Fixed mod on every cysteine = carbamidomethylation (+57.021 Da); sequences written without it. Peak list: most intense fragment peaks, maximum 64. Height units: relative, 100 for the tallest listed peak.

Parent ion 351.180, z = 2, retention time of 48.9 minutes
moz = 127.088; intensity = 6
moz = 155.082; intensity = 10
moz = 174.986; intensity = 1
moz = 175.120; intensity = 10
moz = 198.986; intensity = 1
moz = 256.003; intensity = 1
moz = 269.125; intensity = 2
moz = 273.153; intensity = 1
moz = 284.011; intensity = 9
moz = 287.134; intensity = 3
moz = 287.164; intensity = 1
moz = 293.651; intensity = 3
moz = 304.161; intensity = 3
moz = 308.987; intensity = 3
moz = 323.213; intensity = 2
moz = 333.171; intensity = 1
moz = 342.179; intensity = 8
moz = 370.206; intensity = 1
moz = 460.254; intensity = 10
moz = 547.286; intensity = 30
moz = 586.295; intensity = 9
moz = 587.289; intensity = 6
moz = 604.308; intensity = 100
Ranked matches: {"PGSGVER": "90%"}
Modified residues: none
Molecular formula: C28H48N10O11
Monoisotopic mass: 700.3504 Da
Source protein: m7GpppX diphosphatase (DCPS, Q96C86)
Position in protein: 288-294
Organism: Homo sapiens
Observed mass: 700.345 Da
Order taken from the database: G4-V5
Ion assignments:
a2 127.088
b2 155.082
y1 175.120
y2-17 287.134
y6-18^2 293.651
y2 304.161
precursor-18^2 342.179
y4 460.254
y5 547.286
y6-18 586.295
y6 604.308

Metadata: The specimen is from Homo sapiens. Fragmentation was done with HCD.